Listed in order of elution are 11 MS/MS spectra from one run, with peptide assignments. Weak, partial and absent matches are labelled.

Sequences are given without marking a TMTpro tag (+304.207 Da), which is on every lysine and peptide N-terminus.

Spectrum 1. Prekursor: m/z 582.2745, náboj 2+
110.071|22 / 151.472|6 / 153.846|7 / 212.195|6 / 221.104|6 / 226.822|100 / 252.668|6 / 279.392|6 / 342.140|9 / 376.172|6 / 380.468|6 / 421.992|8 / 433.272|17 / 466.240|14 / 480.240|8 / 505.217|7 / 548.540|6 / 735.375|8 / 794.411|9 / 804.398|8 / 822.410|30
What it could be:
#1 QMGNSHEG	medium, 75%
#2 something unlisted	very low, 25%
Identified fragments:
- 110.071: imm. H
- 342.140: y3+
- 433.272: b1+
- 480.240: b6++
- 735.375: b4+
- 794.411: a5+
- 804.398: b5-H2O+
- 822.410: b5+

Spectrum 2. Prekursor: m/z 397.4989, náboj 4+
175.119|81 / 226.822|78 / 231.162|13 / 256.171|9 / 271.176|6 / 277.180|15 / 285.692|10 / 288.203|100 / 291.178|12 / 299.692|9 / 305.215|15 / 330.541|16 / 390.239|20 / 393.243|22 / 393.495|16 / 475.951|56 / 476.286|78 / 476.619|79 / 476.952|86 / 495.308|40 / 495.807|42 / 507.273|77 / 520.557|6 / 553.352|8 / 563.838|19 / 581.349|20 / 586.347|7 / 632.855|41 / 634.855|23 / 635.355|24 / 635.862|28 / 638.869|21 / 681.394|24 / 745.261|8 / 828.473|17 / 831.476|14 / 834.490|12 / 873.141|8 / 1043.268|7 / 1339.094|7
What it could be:
#1 RHPLKGDR	low, 60%
#2 something unlisted	low, 40%
Identified fragments:
- 175.119: y1+
- 231.162: b1++
- 291.178: b2-NH3++
- 299.692: b2++
- 305.215: cleaved tag
- 330.541: y6+++
- 390.239: y4++
- 393.243: prec-NH3++++
- 393.495: prec-NH3++++ isotope
- 495.308: y6++
- 495.807: y6++ isotope
- 563.838: y7++
- 581.349: b2-NH3+

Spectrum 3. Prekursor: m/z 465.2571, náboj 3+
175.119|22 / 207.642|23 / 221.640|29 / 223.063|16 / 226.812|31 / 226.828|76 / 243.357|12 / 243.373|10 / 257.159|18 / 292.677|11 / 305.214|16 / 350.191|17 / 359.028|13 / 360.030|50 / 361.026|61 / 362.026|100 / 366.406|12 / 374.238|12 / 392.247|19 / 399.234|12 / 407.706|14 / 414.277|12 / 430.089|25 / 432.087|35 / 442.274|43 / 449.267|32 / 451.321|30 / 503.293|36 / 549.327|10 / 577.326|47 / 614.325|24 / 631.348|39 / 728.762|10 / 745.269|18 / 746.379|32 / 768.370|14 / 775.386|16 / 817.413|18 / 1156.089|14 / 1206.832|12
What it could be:
#1 HAADDEK	medium, 80%
#2 something unlisted	very low, 20%
Identified fragments:
- 221.640: b1++
- 257.159: b2++
- 292.677: b3++
- 305.214: cleaved tag
- 350.191: b4++
- 407.706: b5++
- 414.277: a1+
- 442.274: b1+
- 451.321: y1+
Probable co-eluting peptide: SGQADQSQIR, charge 3, m/z 465.25; its peaks: y1+ 175.119, b2+ 449.267, y4+ 503.293, b3+ 577.326, y5+ 631.348, y6+ 746.379, y7+ 817.413

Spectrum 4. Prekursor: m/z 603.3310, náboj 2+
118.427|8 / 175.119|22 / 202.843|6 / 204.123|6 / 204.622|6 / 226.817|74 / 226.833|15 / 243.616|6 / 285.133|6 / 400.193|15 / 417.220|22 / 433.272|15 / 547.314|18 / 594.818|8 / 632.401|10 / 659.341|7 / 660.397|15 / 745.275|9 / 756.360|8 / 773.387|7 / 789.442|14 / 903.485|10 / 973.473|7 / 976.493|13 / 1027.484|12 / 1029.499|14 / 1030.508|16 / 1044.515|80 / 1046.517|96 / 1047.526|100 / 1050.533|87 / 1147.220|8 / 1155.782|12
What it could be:
#1 QNLENQR	fairly high, 90%
Identified fragments:
- 175.119: y1+
- 400.193: y3-NH3+
- 417.220: y3+
- 433.272: b1+
- 547.314: b2+
- 594.818: prec-NH3++
- 632.401: a3+
- 659.341: y5+
- 660.397: b3+
- 756.360: y6-NH3+
- 773.387: y6+
- 789.442: b4+
- 903.485: b5+

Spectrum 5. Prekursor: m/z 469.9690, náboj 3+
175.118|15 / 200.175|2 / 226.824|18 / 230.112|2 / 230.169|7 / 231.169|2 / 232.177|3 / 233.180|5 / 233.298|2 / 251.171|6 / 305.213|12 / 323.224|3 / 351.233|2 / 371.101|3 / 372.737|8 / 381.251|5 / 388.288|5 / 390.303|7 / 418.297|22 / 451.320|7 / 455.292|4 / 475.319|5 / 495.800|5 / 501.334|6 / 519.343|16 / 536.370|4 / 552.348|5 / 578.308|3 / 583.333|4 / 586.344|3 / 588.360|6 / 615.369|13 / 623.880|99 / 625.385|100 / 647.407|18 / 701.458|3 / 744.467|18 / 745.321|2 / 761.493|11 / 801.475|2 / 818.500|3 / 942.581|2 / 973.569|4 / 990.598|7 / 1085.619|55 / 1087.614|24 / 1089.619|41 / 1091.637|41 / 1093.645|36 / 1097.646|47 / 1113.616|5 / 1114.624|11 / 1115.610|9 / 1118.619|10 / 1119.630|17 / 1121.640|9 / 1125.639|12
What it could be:
#1 LTQPGKR	fairly high, 85%
#2 something unlisted	very low, 15%
Identified fragments:
- 175.118: y1+
- 305.213: cleaved tag
- 372.737: y4-NH3++
- 381.251: y4++
- 390.303: a1+
- 418.297: b1+
- 495.800: y6++
- 501.334: b2-H2O+
- 519.343: b2+
- 647.407: b3+
- 761.493: y4+
- 801.475: b5+
- 973.569: y6-NH3+
- 990.598: y6+

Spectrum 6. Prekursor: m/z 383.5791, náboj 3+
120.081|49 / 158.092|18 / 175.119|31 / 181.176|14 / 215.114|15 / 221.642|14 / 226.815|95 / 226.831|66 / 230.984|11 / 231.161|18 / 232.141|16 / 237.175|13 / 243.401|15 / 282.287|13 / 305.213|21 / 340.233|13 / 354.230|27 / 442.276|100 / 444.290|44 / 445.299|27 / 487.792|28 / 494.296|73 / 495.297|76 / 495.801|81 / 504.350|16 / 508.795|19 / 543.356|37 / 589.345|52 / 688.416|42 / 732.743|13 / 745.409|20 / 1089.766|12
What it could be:
#1 RVFPIGR	fairly high, 95%
Identified fragments:
- 120.081: imm. F
- 158.092: y1-NH3+
- 175.119: y1+
- 215.114: y2-NH3+
- 221.642: y4++
- 231.161: b1++
- 232.141: y2+
- 305.213: cleaved tag
- 354.230: b3++
- 442.276: y4+
- 543.356: b2-NH3+
- 589.345: y5+
- 688.416: y6+

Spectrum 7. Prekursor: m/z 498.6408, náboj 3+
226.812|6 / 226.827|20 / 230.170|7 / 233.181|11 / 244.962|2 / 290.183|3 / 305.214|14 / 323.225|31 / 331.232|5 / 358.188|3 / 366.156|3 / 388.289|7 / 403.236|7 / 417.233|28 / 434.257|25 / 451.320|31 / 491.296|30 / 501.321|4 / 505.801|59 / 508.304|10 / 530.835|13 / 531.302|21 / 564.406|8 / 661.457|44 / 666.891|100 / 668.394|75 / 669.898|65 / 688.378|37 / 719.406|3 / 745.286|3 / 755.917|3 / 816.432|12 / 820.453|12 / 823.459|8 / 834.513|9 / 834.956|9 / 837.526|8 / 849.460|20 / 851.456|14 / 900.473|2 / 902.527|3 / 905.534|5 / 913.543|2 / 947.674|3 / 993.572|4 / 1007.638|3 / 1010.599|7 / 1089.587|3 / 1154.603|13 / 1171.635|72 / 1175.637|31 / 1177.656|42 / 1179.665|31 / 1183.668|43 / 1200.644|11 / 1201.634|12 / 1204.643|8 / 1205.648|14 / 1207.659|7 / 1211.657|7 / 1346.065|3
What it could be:
#1 EWGRPIK	low, 40%
#2 something unlisted	low, 60%
Identified fragments:
- 305.214: cleaved tag
- 331.232: y3++
- 417.233: b4++
- 434.257: b1+
- 451.320: y1+
- 530.835: y6++
- 564.406: y2+
- 661.457: y3+
- 816.432: b4-NH3+

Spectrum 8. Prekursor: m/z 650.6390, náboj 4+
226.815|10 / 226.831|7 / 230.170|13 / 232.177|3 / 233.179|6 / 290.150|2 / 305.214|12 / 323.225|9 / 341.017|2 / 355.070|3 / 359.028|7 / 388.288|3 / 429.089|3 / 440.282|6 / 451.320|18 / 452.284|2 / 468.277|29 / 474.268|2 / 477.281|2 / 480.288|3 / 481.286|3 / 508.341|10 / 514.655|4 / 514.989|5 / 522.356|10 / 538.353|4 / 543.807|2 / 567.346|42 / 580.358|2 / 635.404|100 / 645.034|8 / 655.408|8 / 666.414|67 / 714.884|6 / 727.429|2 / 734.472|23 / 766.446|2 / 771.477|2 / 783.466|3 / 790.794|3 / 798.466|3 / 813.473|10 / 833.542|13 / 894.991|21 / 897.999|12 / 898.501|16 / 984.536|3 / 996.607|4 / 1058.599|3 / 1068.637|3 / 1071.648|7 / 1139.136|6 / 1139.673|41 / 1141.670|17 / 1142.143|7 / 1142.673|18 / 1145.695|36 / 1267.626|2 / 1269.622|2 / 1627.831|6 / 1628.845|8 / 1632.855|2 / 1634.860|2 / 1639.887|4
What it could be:
#1 KQEKDFQQFGK	fairly high, 85%
#2 something unlisted	very low, 15%
Identified fragments:
- 305.214: cleaved tag
- 451.320: y1+
- 508.341: y2+
- 514.655: b5+++
- 514.989: b5+++ isotope
- 655.408: y3+
- 766.446: y4-NH3+
- 771.477: b5++
- 783.466: y4+
- 1058.599: y6+

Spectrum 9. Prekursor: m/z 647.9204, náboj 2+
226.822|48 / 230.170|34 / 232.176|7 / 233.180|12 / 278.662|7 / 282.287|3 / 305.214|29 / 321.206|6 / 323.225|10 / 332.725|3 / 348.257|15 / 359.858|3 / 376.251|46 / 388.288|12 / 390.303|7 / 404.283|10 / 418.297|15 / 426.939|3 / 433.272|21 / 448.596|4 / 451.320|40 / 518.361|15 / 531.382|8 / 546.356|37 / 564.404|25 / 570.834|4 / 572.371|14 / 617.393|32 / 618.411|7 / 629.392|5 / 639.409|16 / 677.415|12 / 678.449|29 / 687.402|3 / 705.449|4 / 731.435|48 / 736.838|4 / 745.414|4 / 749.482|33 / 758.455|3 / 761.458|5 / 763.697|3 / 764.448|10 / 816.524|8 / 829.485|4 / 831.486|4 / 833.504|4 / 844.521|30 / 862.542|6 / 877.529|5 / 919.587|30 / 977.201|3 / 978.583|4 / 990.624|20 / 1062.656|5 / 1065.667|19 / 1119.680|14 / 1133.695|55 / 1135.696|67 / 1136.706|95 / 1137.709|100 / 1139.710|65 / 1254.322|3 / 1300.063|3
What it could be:
#1 AGLANLK	fairly high, 85%
#2 something unlisted	very low, 15%
Identified fragments:
- 305.214: cleaved tag
- 348.257: a1+
- 376.251: b1+
- 433.272: b2+
- 451.320: y1+
- 518.361: a3+
- 546.356: b3+
- 564.404: y2+
- 617.393: b4+
- 639.409: prec-NH3++
- 678.449: y3+
- 731.435: b5+
- 749.482: y4+
- 816.524: a6+
- 844.521: b6+
- 919.587: y6+

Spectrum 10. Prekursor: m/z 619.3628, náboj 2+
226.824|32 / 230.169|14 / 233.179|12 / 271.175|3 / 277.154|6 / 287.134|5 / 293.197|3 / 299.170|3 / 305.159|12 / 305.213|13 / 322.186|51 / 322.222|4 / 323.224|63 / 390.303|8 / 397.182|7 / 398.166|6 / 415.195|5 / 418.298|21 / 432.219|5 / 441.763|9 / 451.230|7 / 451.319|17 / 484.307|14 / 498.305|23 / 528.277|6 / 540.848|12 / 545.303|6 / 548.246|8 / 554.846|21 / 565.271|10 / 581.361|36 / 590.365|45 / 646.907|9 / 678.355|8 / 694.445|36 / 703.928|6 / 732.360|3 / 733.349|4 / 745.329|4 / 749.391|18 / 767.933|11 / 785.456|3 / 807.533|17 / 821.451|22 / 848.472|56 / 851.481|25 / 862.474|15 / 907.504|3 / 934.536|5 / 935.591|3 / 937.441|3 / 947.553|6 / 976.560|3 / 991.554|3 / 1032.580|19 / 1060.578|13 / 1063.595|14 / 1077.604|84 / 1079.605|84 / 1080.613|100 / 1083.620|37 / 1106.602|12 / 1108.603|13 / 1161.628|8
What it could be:
#1 IAAINEFR	fairly high, 90%
Identified fragments:
- 305.159: y2-NH3+
- 305.213: cleaved tag
- 322.186: y2+
- 390.303: a1+
- 418.298: b1+
- 451.230: y3+
- 548.246: y4-NH3+
- 565.271: y4+
- 678.355: y5+
- 732.360: y6-NH3+
- 749.391: y6+

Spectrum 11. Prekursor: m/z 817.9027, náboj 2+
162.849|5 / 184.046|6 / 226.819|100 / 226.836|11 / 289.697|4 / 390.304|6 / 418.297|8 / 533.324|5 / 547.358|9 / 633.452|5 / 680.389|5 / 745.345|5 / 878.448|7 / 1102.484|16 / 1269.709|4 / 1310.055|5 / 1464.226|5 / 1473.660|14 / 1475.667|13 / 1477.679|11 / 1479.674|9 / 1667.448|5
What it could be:
#1 LDFMMQEFNR	medium, 65%
#2 something unlisted	very low, 35%
Identified fragments:
- 390.304: a1+
- 418.297: b1+
- 533.324: b2+
- 680.389: b3+
- 1102.484: y8+

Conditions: The protease used was trypsin. Instrument = Orbitrap Fusion Lumos.